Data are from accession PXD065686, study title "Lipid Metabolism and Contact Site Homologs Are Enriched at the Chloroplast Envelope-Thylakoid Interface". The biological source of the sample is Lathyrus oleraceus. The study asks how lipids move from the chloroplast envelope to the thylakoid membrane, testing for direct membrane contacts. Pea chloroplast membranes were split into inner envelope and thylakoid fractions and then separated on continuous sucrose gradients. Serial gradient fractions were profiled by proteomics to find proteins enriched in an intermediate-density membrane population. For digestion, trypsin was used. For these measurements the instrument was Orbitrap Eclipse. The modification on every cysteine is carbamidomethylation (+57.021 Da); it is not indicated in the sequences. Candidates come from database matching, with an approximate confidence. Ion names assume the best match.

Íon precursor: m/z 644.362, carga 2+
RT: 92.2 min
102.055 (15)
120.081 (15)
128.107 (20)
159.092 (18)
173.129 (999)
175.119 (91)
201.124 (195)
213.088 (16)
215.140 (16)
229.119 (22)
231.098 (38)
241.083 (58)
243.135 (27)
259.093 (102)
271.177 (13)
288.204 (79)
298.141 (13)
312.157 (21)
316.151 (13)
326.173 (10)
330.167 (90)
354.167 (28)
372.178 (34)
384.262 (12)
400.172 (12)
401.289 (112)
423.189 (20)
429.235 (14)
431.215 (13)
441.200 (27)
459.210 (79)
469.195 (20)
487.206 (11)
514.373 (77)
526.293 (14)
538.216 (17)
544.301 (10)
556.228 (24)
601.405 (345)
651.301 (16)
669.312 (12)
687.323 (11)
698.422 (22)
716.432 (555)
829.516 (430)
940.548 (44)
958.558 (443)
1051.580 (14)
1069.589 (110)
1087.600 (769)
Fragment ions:
- immonium E, 102.055
- a2, 173.129
- y1, 175.119
- b2, 201.124
- IE-28 internal, 215.140
- LD internal, 229.119
- EE-28 internal, 231.098
- EE-18 internal, 241.083
- IE internal, 243.135
- EE internal, 259.093
- y2-17, 271.177
- y2, 288.204
- LDS-18 internal, 298.141
- b3-18, 312.157
- LDS internal, 316.151
- b3, 330.167
- IEE-18 internal, 354.167
- IEE internal, 372.178
- y3-17, 384.262
- y3, 401.289
- LDSL internal, 429.235
- a4, 431.215
- b4-18, 441.200
- b4, 459.210
- EELD internal, 487.206
- y4, 514.373
- y9^2, 544.301
- y5, 601.405
- b6-18, 669.312
- b6, 687.323
- y6-18, 698.422
- y6, 716.432
- y7, 829.516
- y8-18, 940.548
- y8, 958.558
- y9-18, 1069.589
- y9, 1087.600
Putative IDs:
  SIEELDSLLLR (0.99)
Modifications: none | Calculated mass: 1286.7082 Da | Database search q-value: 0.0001 | Measured neutral mass: 1286.709 Da | Order taken from the database: S1-I2